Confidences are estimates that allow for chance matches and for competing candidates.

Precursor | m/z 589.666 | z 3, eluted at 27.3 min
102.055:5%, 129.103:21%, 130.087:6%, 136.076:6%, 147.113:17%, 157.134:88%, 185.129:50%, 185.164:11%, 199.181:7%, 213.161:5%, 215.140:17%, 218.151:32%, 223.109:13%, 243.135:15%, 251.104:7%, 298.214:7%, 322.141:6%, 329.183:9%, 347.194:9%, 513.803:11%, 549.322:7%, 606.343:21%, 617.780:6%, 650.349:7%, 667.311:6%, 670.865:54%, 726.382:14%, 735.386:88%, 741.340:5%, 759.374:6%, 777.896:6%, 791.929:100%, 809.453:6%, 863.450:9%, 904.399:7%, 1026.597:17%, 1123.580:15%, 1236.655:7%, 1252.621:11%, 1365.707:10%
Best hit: ALLEENAPLREAIEAK
Certainty: 99%
Close rivals: none in contention
Modifications: none
Chemical formula: C77H131N21O26
Bond coverage: 10 of 15
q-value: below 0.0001
Source protein: Protein RecA (recA, P62214)
Position in protein: 315-330
Species: Nitratidesulfovibrio vulgaris
Measured neutral mass: 1765.976 Da
Residues whose order the peaks leave open: A1-L2, P8-E11, A12-I13
Peak annotations:
147.11 y1
218.15 y2
347.19 y3
1026.60 y9
513.80 y9^2+
549.32 y10^2+
606.34 y11^2+
670.87 y12^2+
735.39 y13^2+
791.93 y14^2+
185.13 b2
298.21 b3
1236.66 b11
129.10 y1-H2O
130.09 y1-NH3
329.18 y3-H2O
726.38 y13-H2O^2+
157.13 a2
215.14 LE-CO internal
243.14 LE internal
102.06 imm(E)

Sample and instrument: Species listed for the study: Nitratidesulfovibrio vulgaris str. Hildenborough and Methanococcus maripaludis S2. Recorded for this sample: material: whole cells; medium: CCMA medium, anaerobic, 37 °C; time: stationary phase. Peptides were produced with trypsin as the protease. Fragmentation: HCD; instrument: Orbitrap Exploris 480.